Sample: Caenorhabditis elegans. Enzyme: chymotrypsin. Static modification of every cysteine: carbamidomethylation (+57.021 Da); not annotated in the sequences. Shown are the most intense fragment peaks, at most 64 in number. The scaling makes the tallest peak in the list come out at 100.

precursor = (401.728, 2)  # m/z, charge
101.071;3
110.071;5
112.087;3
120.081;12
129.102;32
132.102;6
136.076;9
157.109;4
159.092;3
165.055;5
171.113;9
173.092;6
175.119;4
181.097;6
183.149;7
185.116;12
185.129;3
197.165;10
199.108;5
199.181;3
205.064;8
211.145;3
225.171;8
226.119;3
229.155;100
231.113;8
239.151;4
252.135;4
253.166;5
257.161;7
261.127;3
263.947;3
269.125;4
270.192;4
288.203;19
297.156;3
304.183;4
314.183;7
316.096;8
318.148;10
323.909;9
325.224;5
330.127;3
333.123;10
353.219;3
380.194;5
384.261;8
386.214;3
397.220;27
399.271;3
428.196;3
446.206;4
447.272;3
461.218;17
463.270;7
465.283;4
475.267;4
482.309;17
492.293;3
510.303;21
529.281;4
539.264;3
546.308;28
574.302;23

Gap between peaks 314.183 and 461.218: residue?
Peak-to-peak difference 147.035; matches methionine (M) with oxidation, residue mass 147.035.

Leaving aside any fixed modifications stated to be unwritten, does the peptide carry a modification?
Yep: oxidation on M4.

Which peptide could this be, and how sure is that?
KQGM[+15.9949]LPL, probability 99%

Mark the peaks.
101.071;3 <imm Q>
110.071;5 <none>
112.087;3 <none>
120.081;12 <none>
129.102;32 <none>
132.102;6 <y1>
136.076;9 <none>
157.109;4 <none>
159.092;3 <none>
165.055;5 <none>
171.113;9 <none>
173.092;6 <none>
175.119;4 <none>
181.097;6 <none>
183.149;7 <none>
185.116;12 <none>
185.129;3 <none>
197.165;10 <none>
199.108;5 <none>
199.181;3 <none>
205.064;8 <none>
211.145;3 <y2-H2O>
225.171;8 <none>
226.119;3 <none>
229.155;100 <y2>
231.113;8 <b4++>
239.151;4 <b2-H2O>
252.135;4 <none>
253.166;5 <none>
257.161;7 <b2>
261.127;3 <none>
263.947;3 <none>
269.125;4 <none>
270.192;4 <none>
288.203;19 <none>
297.156;3 <b3-NH3>
304.183;4 <none>
314.183;7 <b3>
316.096;8 <none>
318.148;10 <internal GM[+15.9949]L>
323.909;9 <none>
325.224;5 <none>
330.127;3 <none>
333.123;10 <internal QGM[+15.9949]>
353.219;3 <none>
380.194;5 <none>
384.261;8 <none>
386.214;3 <none>
397.220;27 <b4-CH4SO>
399.271;3 <none>
428.196;3 <none>
446.206;4 <internal QGM[+15.9949]L>
447.272;3 <none>
461.218;17 <b4>
463.270;7 <none>
465.283;4 <none>
475.267;4 <none>
482.309;17 <none>
492.293;3 <none>
510.303;21 <b5-CH4SO>
529.281;4 <none>
539.264;3 <none>
546.308;28 <a5>
574.302;23 <b5>

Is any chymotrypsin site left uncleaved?
None were missed.

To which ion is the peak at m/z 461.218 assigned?
That peak, m/z 461.218, is b4: the first 4 residues (KQGM), charge 1+.

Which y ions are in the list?
y1 and y2.

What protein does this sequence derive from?
Probable aconitate hydratase, mitochondrial (aco-2, P34455), residues 695 to 701.